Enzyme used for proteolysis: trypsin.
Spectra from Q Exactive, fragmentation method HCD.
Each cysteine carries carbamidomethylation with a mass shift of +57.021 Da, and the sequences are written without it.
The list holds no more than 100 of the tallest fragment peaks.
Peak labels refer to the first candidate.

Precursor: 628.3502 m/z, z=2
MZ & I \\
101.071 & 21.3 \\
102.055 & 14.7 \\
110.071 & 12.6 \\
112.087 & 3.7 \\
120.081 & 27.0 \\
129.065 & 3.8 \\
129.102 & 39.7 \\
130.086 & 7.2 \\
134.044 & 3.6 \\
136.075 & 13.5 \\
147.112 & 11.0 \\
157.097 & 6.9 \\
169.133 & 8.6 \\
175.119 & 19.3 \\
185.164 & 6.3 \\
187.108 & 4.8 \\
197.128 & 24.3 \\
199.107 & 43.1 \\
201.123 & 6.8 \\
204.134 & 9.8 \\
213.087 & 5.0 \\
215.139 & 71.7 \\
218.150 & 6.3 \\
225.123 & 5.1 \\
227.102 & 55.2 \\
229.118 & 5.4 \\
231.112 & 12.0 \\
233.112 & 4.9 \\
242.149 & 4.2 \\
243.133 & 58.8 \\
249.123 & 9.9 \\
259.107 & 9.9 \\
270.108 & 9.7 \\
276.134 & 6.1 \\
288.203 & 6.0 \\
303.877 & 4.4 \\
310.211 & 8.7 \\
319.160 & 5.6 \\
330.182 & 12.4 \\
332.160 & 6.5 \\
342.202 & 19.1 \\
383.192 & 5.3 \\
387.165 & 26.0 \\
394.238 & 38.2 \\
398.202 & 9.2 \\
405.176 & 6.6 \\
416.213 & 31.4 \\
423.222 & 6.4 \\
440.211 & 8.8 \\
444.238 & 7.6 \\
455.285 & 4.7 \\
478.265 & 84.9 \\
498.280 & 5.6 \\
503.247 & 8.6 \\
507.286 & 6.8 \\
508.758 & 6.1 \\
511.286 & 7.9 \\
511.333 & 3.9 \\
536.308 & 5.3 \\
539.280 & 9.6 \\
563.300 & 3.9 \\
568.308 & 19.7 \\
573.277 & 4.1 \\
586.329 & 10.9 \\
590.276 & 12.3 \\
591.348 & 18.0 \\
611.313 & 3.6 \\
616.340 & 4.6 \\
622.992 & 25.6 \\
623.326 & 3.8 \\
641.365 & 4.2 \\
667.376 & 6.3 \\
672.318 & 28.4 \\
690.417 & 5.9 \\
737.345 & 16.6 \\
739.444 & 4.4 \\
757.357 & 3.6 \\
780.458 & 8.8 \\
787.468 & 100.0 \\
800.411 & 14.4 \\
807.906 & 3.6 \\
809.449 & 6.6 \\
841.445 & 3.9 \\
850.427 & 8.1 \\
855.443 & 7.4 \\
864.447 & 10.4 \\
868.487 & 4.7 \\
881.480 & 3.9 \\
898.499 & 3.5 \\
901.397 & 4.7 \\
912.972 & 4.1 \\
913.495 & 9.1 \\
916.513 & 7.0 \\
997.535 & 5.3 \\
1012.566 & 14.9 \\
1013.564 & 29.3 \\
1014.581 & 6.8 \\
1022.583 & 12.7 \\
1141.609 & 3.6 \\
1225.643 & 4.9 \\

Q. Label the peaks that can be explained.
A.
147.112  y1 +K
218.150  y2 +A
478.265  y4 +PY
591.348  y5 +I
690.417  y6 +V
787.468  y7 +P
394.238  y7²⁺
916.513  y8 +E
1013.564  y9 +P
507.286  y9²⁺
243.133  b2 +EL
129.102  y1-H2O
130.086  y1-NH3
201.123  y2-NH3
898.499  y8-H2O
498.280  y9-H2O²⁺
225.123  b2-H2O
102.055  a1
215.139  a2
310.211  int. PVI
332.160  int. PYA
423.222  int. PEPV
536.308  int. PEPVI
641.365  int. PVIPYA
136.075  imm. Y

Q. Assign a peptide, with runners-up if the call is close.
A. ELPEPVIPYAK, firm, 99%
Another precursor seems to contribute: RIQLVEEELDRAQER [z=3] - y1 175.119, b4 511.333, b6 739.444, b7 868.487, b8 997.535, b10 1225.643